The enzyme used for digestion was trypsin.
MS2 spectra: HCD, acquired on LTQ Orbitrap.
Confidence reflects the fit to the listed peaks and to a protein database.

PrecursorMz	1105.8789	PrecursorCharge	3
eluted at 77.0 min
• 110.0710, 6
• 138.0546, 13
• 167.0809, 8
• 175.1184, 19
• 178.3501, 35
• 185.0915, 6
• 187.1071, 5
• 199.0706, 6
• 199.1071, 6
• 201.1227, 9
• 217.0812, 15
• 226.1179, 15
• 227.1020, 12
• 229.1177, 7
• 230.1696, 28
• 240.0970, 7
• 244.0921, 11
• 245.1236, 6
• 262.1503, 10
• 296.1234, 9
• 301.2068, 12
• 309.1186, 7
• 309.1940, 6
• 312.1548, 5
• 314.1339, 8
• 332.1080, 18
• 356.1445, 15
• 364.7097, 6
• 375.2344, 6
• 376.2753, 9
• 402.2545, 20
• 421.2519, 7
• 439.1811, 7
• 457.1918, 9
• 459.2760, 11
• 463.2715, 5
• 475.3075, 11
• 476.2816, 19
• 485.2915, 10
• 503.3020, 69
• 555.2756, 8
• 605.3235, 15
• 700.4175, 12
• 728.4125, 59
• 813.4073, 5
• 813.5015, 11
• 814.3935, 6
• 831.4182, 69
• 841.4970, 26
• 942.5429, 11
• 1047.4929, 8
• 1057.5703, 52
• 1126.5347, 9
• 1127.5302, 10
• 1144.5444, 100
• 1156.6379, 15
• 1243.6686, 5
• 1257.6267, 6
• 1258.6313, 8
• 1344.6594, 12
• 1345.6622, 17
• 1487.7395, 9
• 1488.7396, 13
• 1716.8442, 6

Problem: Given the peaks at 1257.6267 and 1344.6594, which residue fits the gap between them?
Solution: Observed 87.0327, residue mass 87.0320, matched to serine (S).

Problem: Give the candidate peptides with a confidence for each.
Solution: [+229.1629]-ATTPQLTDVSEDLDQQSLPSEPEETLSR (99%)

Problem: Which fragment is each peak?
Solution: {"y1 +R": 175.1184, "y2 +S": 262.1503, "y3 +L": 375.2344, "y4 +T": 476.2816, "y5 +E": 605.3235, "y7 +PE": 831.4182, "y9 +SE": 1047.4929, "y10 +P": 1144.5444, "y11 +L": 1257.6267, "y12 +S": 1344.6594, "b1 +[+229.1629]-A": 301.2068, "b2 +T": 402.2545, "b3 +T": 503.3020, "b5 +PQ": 728.4125, "b6 +L": 841.4970, "b7 +T": 942.5429, "b8 +D": 1057.5703, "b9 +V": 1156.6379, "b10 +S": 1243.6686, "b12 +ED": 1487.7395, "y2-NH3": 245.1236, "y7-H2O": 813.4073, "y7-NH3": 814.3935, "y10-H2O": 1126.5347, "b3-H2O": 485.2915, "a3": 475.3075, "a5": 700.4175, "a6": 813.5015, "PS-H2O internal": 167.0809, "PS internal": 185.0915, "VS internal": 187.1071, "TD-H2O internal": 199.0706, "TP internal": 199.1071, "SL internal": 201.1227, "TD internal": 217.0812, "PQ internal": 226.1179, "EP internal": 227.1020, "DL internal": 229.1177, "DQ internal": 244.0921, "PSE-H2O internal": 296.1234, "PSE internal": 314.1339, "SED internal": 332.1080, "EPE internal": 356.1445, "PEET internal": 457.1918, "PQLTD internal": 555.2756, "whole tag": 230.1696, "y10-H2O iso1": 1127.5302, "y11 iso1": 1258.6313, "y12 iso1": 1345.6622, "b12 iso1": 1488.7396}

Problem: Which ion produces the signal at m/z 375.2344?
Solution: The signal at m/z 375.2344 is annotated y3: the last 3 residues (LSR), charge 1+.